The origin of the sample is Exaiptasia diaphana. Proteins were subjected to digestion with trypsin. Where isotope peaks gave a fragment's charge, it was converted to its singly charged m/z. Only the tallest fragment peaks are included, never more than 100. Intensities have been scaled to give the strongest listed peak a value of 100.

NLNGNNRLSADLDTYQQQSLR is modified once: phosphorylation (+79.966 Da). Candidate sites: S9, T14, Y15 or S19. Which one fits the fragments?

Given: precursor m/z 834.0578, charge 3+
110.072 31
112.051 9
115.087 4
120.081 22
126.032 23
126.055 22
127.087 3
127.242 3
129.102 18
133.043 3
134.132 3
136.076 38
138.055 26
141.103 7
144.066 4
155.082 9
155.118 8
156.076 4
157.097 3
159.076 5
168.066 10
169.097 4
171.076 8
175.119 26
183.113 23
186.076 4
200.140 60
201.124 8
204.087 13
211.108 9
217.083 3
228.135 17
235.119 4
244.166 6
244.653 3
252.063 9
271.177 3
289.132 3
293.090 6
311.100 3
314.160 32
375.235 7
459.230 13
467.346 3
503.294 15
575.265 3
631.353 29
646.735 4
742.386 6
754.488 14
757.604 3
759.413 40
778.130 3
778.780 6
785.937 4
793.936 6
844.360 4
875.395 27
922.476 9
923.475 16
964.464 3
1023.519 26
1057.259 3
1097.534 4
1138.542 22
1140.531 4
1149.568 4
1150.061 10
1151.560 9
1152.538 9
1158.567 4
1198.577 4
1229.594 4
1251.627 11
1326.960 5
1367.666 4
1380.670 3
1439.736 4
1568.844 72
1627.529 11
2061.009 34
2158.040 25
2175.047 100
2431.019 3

NLNGNNRLS[+79.9663]ADLDTYQQQSLR, modified at S9. Looking at y8 at 1023.519, y9 at 1138.542 and y10 at 1251.627, the match is with S9, not with T14. The ions y8 at 1023.519, y9 at 1138.542 and y10 at 1251.627 fit S9 and not Y15. Evidence: y5 at 631.353, y6 at 759.413 and y8 at 1023.519. Fits S9. Does not fit S19.

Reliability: 0.99
Labelled peaks: 2175.047 is y19-H3PO4, 200.140 is a2, 759.413 is y6, 136.076 is Imm-Y, 2061.009 is y18-H3PO4, 631.353 is y5, 175.119 is y1, 1023.519 is y8, 183.113 is SL-H2O internal, 1138.542 is y9, 228.135 is b2, 503.294 is y4, 1251.627 is y10, 211.108 is b2-NH3, 1151.560 is b11-H3PO4, 922.476 is y7, 201.124 is SL internal, 375.235 is y3, 742.386 is y6-NH3, 217.083 is DT internal, 271.177 is y2-NH3